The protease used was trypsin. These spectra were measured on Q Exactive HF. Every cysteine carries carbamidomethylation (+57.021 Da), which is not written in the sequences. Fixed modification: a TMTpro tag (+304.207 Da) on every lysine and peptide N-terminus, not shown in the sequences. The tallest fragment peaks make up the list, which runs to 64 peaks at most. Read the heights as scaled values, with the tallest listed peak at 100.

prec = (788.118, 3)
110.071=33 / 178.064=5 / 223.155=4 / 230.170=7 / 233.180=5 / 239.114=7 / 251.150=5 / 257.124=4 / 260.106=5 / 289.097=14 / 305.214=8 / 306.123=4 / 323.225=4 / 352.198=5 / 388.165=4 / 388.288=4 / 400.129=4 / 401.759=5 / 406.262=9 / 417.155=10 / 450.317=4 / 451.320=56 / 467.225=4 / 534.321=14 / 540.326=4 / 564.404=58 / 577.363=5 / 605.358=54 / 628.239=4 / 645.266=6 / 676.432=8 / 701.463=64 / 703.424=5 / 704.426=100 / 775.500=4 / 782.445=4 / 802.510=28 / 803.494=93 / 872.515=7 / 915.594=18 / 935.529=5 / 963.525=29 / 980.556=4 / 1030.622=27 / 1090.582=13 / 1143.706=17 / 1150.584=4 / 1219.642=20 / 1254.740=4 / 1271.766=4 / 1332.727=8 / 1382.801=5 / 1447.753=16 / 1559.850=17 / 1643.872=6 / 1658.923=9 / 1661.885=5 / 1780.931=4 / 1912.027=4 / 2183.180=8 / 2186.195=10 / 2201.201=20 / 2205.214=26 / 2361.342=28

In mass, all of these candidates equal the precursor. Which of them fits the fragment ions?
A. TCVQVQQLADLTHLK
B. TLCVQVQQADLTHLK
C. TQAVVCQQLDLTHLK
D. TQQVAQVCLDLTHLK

TQAVVCQQLDLTHLK, listed as C. b and y ions matched: 12 for A, 12 for B, 22 for C and 15 for D.

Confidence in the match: almost certain
Annotation:
imm(H)	110.071
internal HL-CO	223.155
internal TH	239.114
internal HL	251.150
internal QQ	257.124
internal VC	260.106
internal CQ	289.097
whole tag	305.214
internal LTH	352.198
internal VCQ	388.165
y4++	401.759
b1	406.262
internal CQQ	417.155
y1	451.320
internal DLTH	467.225
b2	534.321
y2	564.404
a3	577.363
b3	605.358
a4	676.432
y3	701.463
b4	704.426
a5	775.500
precursor-NH3+++	782.445
y4	802.510
b5	803.494
y5	915.594
a6	935.529
b6	963.525
y6	1030.622
y7	1143.706
b8	1219.642
y8-NH3	1254.740
y8	1271.766
b9	1332.727
y9-NH3	1382.801
b10	1447.753
y10	1559.850
b12-H2O	1643.872
y11	1658.923
b12	1661.885
b13-H2O	1780.931
b14	1912.027